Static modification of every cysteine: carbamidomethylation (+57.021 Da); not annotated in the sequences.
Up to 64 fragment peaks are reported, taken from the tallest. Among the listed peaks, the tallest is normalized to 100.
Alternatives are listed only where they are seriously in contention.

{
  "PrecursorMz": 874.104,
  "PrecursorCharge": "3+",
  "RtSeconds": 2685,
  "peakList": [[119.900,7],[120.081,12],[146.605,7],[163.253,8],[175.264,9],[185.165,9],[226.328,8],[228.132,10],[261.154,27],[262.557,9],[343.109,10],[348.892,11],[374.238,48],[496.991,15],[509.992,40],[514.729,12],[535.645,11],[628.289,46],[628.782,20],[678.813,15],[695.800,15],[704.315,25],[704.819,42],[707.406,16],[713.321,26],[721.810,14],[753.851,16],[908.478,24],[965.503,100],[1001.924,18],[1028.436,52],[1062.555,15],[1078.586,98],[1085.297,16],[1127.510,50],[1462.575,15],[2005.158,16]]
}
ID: QNHVTADDFVQTSVIGSNGYILNK 90%
Mods: none | Molecular formula: C114H178N32O39 | Calculated monoisotopic mass: 2619.2929 Da | Protein's organism: Homo sapiens | Residues the ladder does not order: Q1-F9, S13-V14, S17-N18, G19-I21, N23-K24
Matched peaks:
| m/z | ion |
|---|---|
| 120.081 | imm F |
| 228.132 | int VQ |
| 261.154 | y2 |
| 374.238 | y3 |
| 514.729 | b9^2 |
| 628.289 | b11^2 |
| 678.813 | b12^2 |
| 707.406 | y6 |
| 713.321 | b13-18^2 |
| 908.478 | y8 |
| 965.503 | y9 |
| 1028.436 | b9 |
| 1078.586 | y10 |
| 1127.510 | b10 |

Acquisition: Sample origin: Homo sapiens. Peptides were produced with trypsin as the protease. The experiment used HCD for fragmentation.